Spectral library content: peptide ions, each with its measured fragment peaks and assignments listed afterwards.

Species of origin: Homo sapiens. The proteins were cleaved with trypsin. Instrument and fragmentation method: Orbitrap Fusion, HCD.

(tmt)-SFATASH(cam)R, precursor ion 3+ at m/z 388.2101
- 663.3815 <10>
- 636.3520 <4> "b4"
- 628.3134 <6> "y5"
- 618.3956 <6>
- 562.3374 <45>
- 544.3234 <5>
- 535.3074 <19> "b3"
- 527.2661 <15> "y4"
- 507.3130 <7> "a3"
- 505.3173 <64>
- 504.3215 <4>
- 498.2672 <22>
- 487.3094 <13>
- 470.2755 <12>
- 464.2688 <38> "b2"
- 463.3093 <4>
- 456.2293 <21> "y3"
- 452.2688 <7>
- 439.2054 <4> "y3-NH3"
- 436.2697 <12> "a2"
- 415.2798 <5>
- 395.2478 <11>
- 381.5504 <14>
- 376.2749 <63>
- 370.1931 <4>
- 369.1974 <7> "y2"
- 361.2101 <60>
- 358.2411 <4>
- 345.1945 <8>
- 344.2082 <9>
- 333.2157 <19>
- 319.6672 <7>
- 317.2012 <22> "b1"
- 306.6617 <4>
- 305.6696 <10>
- 301.2068 <10>
- 300.1602 <7>
- 291.1569 <10>
- 289.2073 <4> "a1"
- 282.1191 <8>
- 278.1506 <6>
- 277.1589 <18>
- 273.2119 <15>
- 264.1382 <4> "y4²⁺"
- 249.6380 <26>
- 248.1798 <23>
- 244.1639 <18>
- 235.6404 <39>
- 230.1696 <100> "tag ion"
- 228.6187 <5> "y3²⁺"
- 226.2700 <8>
- 199.1432 <9>
- 188.1592 <6>
- 185.1031 <5> "y2²⁺"
- 175.1561 <6>
- 175.1184 <22> "y1"
- 173.1490 <6>
- 167.0928 <13>
- 159.0753 <7>
- 158.6129 <5>
- 158.0921 <14> "y1-NH3"
- 157.1258 <5>
- 141.0654 <5>
- 120.0802 <10> "imm(F)"
Estimated confidence: 90%

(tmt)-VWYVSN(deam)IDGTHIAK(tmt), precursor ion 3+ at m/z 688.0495
- 1504.8938 <5>
- 1365.6902 <6> "b10"
- 1348.7191 <7>
- 1347.6993 <8>
- 1256.7196 <5>
- 1207.6195 <6> "b8"
- 1092.5905 <6> "b7"
- 979.5050 <22> "b6"
- 970.5537 <6> "y7"
- 953.5822 <8>
- 952.0733 <6>
- 941.5008 <5>
- 907.5397 <4>
- 864.4808 <13> "b5"
- 855.5225 <7> "y6"
- 777.4495 <21> "b4"
- 752.9461 <11>
- 752.4427 <5>
- 749.4682 <7>
- 713.3835 <5>
- 697.4536 <11> "y4"
- 678.3799 <27> "b3"
- 660.3992 <6>
- 650.3864 <5> "a3"
- 587.3812 <5>
- 560.3953 <51> "y3"
- 557.3851 <14>
- 539.3367 <6>
- 515.3151 <22> "b2"
- 489.3604 <5>
- 487.3095 <5>
- 475.3379 <5>
- 473.3282 <13>
- 447.3118 <100> "y2"
- 444.3022 <17>
- 411.1631 <5> "int. DGTH"
- 376.2746 <51> "y1"
- 349.2303 <13> "y4²⁺"
- 343.2528 <5>
- 331.2155 <10>
- 329.2384 <25> "b1"
- 322.1547 <5>
- 301.2431 <15> "a1"
- 298.0655 <5>
- 296.1359 <6> "int. GTH"
- 288.1542 <4>
- 251.1494 <6> "int. HI"
- 248.1799 <66>
- 239.1123 <5> "int. TH"
- 230.1696 <83> "tag ion"
- 226.2824 <10>
- 226.2506 <4>
- 223.1546 <11> "int. HI-CO"
- 211.1443 <4>
- 201.1232 <7>
- 188.1596 <5>
- 186.1534 <4>
- 183.1490 <5>
- 175.1562 <4>
- 175.1187 <8>
- 173.1495 <6>
- 159.0916 <10> "imm(W)"
- 136.0753 <15> "imm(Y)"
- 120.0804 <13>
Estimated confidence: 99%